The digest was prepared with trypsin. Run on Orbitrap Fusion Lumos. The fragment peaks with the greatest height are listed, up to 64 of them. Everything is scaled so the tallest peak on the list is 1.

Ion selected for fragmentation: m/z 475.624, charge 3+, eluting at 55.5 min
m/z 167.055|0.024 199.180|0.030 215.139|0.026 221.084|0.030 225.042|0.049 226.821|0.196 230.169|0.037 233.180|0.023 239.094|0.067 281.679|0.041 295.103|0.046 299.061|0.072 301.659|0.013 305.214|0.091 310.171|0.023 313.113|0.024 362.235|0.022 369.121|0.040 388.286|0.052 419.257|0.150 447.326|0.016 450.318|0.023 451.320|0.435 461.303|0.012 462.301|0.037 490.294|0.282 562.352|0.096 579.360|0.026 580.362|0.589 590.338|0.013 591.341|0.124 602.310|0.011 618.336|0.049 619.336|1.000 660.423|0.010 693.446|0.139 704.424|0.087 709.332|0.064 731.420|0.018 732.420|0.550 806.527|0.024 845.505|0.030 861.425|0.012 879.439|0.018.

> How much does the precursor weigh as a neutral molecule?
Mass (neutral) 1423.850 Da, computed as (m/z − 1.00728) × 3.

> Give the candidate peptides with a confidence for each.
[+304.2071]-NAELIEK[+304.2071] (confidence 0.98)

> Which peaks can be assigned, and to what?
y2-H2O++ 281.679 | tag ion 305.214 | b1 419.257 | y1 451.320 | a2 462.301 | b2 490.294 | y2-H2O 562.352 | y2 580.362 | a3 591.341 | b3-NH3 602.310 | b3 619.336 | y3 693.446 | a4 704.424 | b4 732.420 | y4 806.527 | b5 845.505

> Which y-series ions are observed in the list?
y1, y2, y3 and y4.